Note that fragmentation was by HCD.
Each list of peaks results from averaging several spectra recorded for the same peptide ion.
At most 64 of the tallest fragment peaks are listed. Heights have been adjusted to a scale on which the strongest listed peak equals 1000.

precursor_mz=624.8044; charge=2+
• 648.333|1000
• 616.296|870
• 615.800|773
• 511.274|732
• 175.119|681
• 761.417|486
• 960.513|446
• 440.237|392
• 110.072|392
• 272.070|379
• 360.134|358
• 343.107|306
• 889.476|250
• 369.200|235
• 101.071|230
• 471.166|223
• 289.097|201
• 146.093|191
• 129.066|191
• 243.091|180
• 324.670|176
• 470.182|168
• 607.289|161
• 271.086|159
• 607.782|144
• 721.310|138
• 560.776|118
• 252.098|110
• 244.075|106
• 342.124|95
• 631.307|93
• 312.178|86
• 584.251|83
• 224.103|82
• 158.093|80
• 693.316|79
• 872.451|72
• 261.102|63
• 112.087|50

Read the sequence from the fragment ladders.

The uncharged mass of the precursor at m/z 624.8044 (2+) is 1247.594 Da.

y series | from C-terminus | start H2O + H+ (19.018):
y1 175.119: +156.101 = R
y2 312.178: +137.059 = H
y3 369.200: +57.022 = G
y4 440.237: +71.037 = A
y5 511.274: +71.037 = A
y6 648.333: +137.059 = H
y7 761.417: +113.084 = L/I
y8 889.476: +128.059 = Q
y9 960.513: +71.037 = A
Last y ion to whole peptide (MH+): 288.09 = unidentified residues

Reading the b ions from the N-terminus, with a proton (1.007) as the start:
b 289.097: +288.090 = unidentified residues
b 360.134: +71.037 = A

Partial sequence: [288.090]AQLHAAGHR. L is written for L/I.

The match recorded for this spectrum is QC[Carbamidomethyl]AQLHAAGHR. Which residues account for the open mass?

The gap of 288.090 is QC[Carbamidomethyl], calculated 288.089.
Whole peptide: calculated 1247.594 Da, measured 1247.594.

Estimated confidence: 99%
Interpreted peaks: 101.071 (a1), 110.072 (imm H), 112.087 (imm R-NH3), 129.066 (int AG), 158.093 (y1-NH3), 175.119 (y1), 261.102 (a2), 271.086 (b2-H2O), 272.070 (b2-NH3), 289.097 (b2), 312.178 (y2), 324.670 (y6 2+), 342.124 (b3-H2O), 343.107 (b3-NH3), 360.134 (b3), 369.200 (y3), 440.237 (y4), 470.182 (b4-H2O), 471.166 (b4-NH3), 511.274 (y5), 560.776 (y10 2+), 584.251 (b5-NH3), 615.800 (prec-H2O 2+), 616.296 (prec-NH3 2+), 631.307 (y6-NH3), 648.333 (y6), 721.310 (b6-NH3), 761.417 (y7), 872.451 (y8-NH3), 889.476 (y8), 960.513 (y9)